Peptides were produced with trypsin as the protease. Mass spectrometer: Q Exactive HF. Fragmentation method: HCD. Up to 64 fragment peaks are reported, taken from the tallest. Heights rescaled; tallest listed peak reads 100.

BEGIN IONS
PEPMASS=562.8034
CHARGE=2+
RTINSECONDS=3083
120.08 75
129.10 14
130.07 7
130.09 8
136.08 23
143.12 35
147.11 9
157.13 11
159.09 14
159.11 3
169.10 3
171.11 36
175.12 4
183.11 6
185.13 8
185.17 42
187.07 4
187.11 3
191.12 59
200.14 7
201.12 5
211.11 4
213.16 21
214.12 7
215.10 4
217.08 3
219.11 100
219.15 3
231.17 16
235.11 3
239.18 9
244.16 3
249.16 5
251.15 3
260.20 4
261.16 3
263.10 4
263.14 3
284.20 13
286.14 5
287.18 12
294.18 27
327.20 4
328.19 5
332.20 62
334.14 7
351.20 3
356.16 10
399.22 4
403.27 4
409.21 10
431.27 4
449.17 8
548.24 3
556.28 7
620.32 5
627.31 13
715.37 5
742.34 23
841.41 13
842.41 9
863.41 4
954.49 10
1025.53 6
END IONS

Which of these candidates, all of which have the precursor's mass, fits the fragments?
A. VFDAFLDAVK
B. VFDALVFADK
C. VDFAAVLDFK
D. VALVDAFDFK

(D)

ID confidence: firm, 99%
Peak identities:
120.08	imm(F)
171.11	b2
143.12	a2
294.18	y2
742.34	y6
129.10	y1-18
284.20	b3
841.41	y7
627.31	y5
954.49	y8
409.21	y3
147.11	y1
130.09	y1-17
449.17	internal DAFD
556.28	y4
334.14	internal DAF
1025.53	y9
328.19	internal LVD
286.14	internal VDA
399.22	internal ALVD